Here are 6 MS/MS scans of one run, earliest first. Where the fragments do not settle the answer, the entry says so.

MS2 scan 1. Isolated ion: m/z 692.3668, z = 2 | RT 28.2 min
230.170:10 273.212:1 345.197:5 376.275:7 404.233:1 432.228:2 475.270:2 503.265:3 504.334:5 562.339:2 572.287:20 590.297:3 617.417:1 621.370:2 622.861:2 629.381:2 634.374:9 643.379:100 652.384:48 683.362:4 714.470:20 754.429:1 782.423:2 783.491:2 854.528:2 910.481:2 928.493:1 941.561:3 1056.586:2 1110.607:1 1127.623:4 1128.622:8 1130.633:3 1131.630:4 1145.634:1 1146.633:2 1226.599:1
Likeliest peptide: (tmt)-DSAS(ph)PIQK(tmt)
Confidence: confident
Alternatives: -
Elemental formula: C51[13C]8H101N12[15N]2O21P; Intensity explained: 67%; Bond coverage: 7 of 7; Observed mass: 1382.719 Da
Peak labels: {"376.28": "y1 +K(tmt)", "504.33": "y2 +Q", "617.42": "y3 +I", "714.47": "y4 +P", "345.20": "b1 +(tmt)-D", "432.23": "b2 +S", "503.27": "b3 +A", "783.49": "y5-H3PO4", "854.53": "y6-H3PO4", "941.56": "y7-H3PO4", "572.29": "b4-H3PO4", "782.42": "b6-H3PO4", "910.48": "b7-H3PO4", "404.23": "a2", "475.27": "a3", "643.38": "prec-H3PO4(2+)", "683.36": "prec-H2O(2+)", "230.17": "whole tag"}

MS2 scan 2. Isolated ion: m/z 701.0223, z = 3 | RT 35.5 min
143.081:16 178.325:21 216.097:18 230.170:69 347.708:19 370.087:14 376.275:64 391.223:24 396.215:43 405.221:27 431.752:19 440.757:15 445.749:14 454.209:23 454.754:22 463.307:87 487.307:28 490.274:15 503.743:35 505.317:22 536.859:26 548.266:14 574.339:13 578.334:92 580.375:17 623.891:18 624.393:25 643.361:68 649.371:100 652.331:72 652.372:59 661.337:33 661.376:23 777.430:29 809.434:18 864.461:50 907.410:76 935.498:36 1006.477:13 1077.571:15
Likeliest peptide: (tmt)-VSASS(ph)PSVAAASQADSK(tmt)
Confidence: probable
Alternatives: -
Elemental formula: C79[13C]8H148N21[15N]2O34P; Intensity explained: 56%; Bond coverage: 10 of 16; Observed mass: 2100.045 Da
Peak labels: {"376.28": "y1 +K(tmt)", "463.31": "y2 +S", "578.33": "y3 +D", "649.37": "y4 +A", "777.43": "y5 +Q", "864.46": "y6 +S", "935.50": "y7 +A", "1077.57": "y9 +AA", "487.31": "b3 +(tmt)-VSA", "574.34": "b4 +S", "643.36": "b5-H3PO4", "907.41": "b7-H2O", "1006.48": "b8-H2O", "143.08": "int AA", "216.10": "int SQ", "230.17": "whole tag"}

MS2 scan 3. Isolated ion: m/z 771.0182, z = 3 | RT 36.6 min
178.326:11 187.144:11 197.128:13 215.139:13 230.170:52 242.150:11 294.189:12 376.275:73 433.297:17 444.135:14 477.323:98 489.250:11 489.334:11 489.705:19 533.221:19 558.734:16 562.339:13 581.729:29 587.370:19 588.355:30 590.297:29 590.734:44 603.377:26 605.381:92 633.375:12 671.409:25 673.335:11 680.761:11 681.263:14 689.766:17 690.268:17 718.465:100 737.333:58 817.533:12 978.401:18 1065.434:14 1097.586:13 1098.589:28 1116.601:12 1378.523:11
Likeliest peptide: (tmt)-DSGTM(ox)GS(ph)DSDESVIQTK(tmt)
Confidence: probable
Alternatives: (tmt)-DSGTM(ox)GSDS(ph)DESVIQTK(tmt), unlikely
Too few site-determining ions to place the modification firmly.
Elemental formula: C84[13C]8H154N21[15N]2O41PS; Intensity explained: 60%; Bond coverage: 8 of 16; Observed mass: 2310.033 Da
Peak labels (best match): {"376.28": "y1 +K(tmt)", "477.32": "y2 +T", "605.38": "y3 +Q", "718.47": "y4 +I", "817.53": "y5 +V", "489.25": "b3 +(tmt)-DSG", "590.30": "b4 +T", "737.33": "b5 +M(ox)", "587.37": "y3-H2O", "588.36": "y3-NH3", "294.19": "y3-H2O(2+)", "673.34": "b5-CH4SO", "978.40": "b8-H3PO4", "1065.43": "b9-H3PO4", "242.15": "int IQ", "230.17": "whole tag"}

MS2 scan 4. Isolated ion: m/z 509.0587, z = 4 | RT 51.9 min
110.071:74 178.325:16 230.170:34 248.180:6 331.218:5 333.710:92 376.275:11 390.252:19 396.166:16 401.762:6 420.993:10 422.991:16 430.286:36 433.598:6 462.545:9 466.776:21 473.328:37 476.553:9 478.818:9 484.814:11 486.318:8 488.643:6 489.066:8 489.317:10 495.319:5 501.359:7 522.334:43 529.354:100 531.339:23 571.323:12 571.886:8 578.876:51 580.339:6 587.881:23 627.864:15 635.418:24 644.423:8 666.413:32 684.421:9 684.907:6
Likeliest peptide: (tmt)-TVVHLLSGK(tmt)S(ph)PK(tmt)
Confidence: probable
Alternatives: -
Elemental formula: C81[13C]12H161N19[15N]3O25P; Intensity explained: 71%; Bond coverage: 8 of 11; Observed mass: 2032.206 Da
Peak labels: {"376.28": "y1 +K(tmt)", "473.33": "y2 +P", "571.32": "y6(2+)", "627.86": "y7(2+) +L", "331.22": "b1 +(tmt)-T", "430.29": "b2 +V", "529.35": "b3 +V", "666.41": "b4 +H", "333.71": "b4(2+)", "390.25": "b5(2+) +L", "478.82": "y5-H3PO4(2+)", "522.33": "y6-H3PO4(2+)", "578.88": "y7-H3PO4(2+)", "635.42": "y8-H3PO4(2+)", "501.36": "a3", "110.07": "immonium H", "230.17": "whole tag"}

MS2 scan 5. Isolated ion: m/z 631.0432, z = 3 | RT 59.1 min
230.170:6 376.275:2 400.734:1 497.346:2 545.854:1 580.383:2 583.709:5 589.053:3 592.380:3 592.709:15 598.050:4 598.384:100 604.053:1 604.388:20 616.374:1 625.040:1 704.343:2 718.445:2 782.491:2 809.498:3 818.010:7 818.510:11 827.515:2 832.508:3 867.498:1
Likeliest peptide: (tmt)-FRTPS(ph)FLK(tmt)K(tmt)
Confidence: likely
Alternatives: (tmt)-FRT(ph)PSFLK(tmt)K(tmt), unlikely
Too few site-determining ions to place the modification firmly.
Observed mass: 1890.108 Da
Peak labels (best match): {"376.28": "y1 +K(tmt)", "497.35": "y4(2+) +FLK(tmt)", "580.38": "y6-H3PO4(2+)", "616.37": "b3-H2O", "400.73": "b5-H3PO4(2+)", "598.38": "prec-H3PO4(3+)", "625.04": "prec-H2O(3+)", "230.17": "whole tag"}

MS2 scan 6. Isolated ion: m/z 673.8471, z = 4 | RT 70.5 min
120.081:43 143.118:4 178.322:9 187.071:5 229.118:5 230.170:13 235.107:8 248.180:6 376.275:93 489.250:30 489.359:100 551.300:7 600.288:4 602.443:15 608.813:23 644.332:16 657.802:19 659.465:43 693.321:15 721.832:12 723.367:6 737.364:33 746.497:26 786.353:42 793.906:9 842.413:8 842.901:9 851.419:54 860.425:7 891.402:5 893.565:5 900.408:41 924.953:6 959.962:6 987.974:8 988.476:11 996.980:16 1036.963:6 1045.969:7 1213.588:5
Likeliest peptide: (tmt)-SGDGK(tmt)S(ph)EDAGELDFSGLLK(tmt)
Confidence: probable
Alternatives: (tmt)-S(ph)GDGK(tmt)SEDAGELDFSGLLK(tmt), unlikely
Too few site-determining ions to place the modification firmly.
Elemental formula: C105[13C]12H190N24[15N]3O42P; Intensity explained: 91%; Bond coverage: 13 of 18; Observed mass: 2691.359 Da
Peak labels (best match): {"376.28": "y1 +K(tmt)", "489.36": "y2 +L", "602.44": "y3 +L", "659.47": "y4 +G", "746.50": "y5 +S", "893.57": "y6 +F", "489.25": "b3 +(tmt)-SGD", "600.29": "b7(2+)", "657.80": "b8(2+) +D", "693.32": "b9(2+) +A", "721.83": "b10(2+) +G", "786.35": "b11(2+) +E", "842.90": "b12(2+) +L", "900.41": "b13(2+) +D", "1045.97": "b16(2+) +FSG", "551.30": "b7-H3PO4(2+)", "608.81": "b8-H3PO4(2+)", "644.33": "b9-H3PO4(2+)", "737.36": "b11-H3PO4(2+)", "793.91": "b12-H3PO4(2+)", "851.42": "b13-H3PO4(2+)", "891.40": "b13-H2O(2+)", "924.95": "b14-H3PO4(2+)", "996.98": "b16-H3PO4(2+)", "1036.96": "b16-H2O(2+)", "187.07": "int DA", "229.12": "int LD", "235.11": "int FS", "120.08": "immonium F", "230.17": "whole tag"}

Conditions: Origin (species): Mus musculus. The study asks how the natural compound Corylin delays aging in mice, using proteome, phosphoproteome and lysine acetylome profiling of quadriceps, kidney and liver from male and female mice. Young, aged, and aged Corylin-treated mice are compared, with samples multiplexed by TMT 10-plex labeling alongside a pooled reference channel. These runs are the phosphoproteome part. Sample conditions: strain: C57BL/6J; material: quadriceps muscle; extract: TiO2 phosphopeptide enrichment (acetyl-lysine flow-through); sex: female; mixed groups: young, aged, aged + Corylin, pooled reference. The proteins were cleaved with trypsin. The mass spectrometer used for acquisition was Orbitrap Fusion Lumos.